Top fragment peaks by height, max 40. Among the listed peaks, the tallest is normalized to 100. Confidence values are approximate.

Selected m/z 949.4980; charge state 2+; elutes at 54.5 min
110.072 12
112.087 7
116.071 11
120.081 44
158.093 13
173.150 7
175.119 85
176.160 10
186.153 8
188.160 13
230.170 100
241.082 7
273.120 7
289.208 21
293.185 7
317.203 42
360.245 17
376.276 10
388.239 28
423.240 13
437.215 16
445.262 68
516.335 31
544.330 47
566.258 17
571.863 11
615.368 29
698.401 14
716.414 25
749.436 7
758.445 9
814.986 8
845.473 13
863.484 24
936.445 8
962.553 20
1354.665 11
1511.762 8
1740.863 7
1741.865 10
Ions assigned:
y1 175.119
y3 437.215
y4 566.258
y7 936.445
y11 1354.665
b1 317.203
b2 388.239
b3 445.262
b4 544.330
b5 615.368
b6 716.414
b7 863.484
b8 962.553
y1-NH3 158.093
y2-NH3 273.120
b6-H2O 698.401
b7-H2O 845.473
a1 289.208
a2 360.245
a4 516.335
Imm-R-NH3 112.087
Imm-F 120.081
tag ion 230.170
Candidate sequences: {"[+229.1629]-SAGVATFVLQEEFDR": "50%", "[+229.1629]-SAGVATFVIQEEFDR": "50%"}
Neutral mass: 1896.981 Da

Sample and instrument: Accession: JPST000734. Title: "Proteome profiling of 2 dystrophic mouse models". Source organism: Mus musculus. Recorded for this sample: strain: C57BL/6 background; material: tibialis anterior muscle; health: mixed: healthy and Duchenne muscular dystrophy models; multiplexed genotypes: wild type, mdx, mdx52 (3 mice each); fraction: IEF fraction 32. Enzyme used for proteolysis: trypsin. MS/MS on Q Exactive, fragmentation by HCD.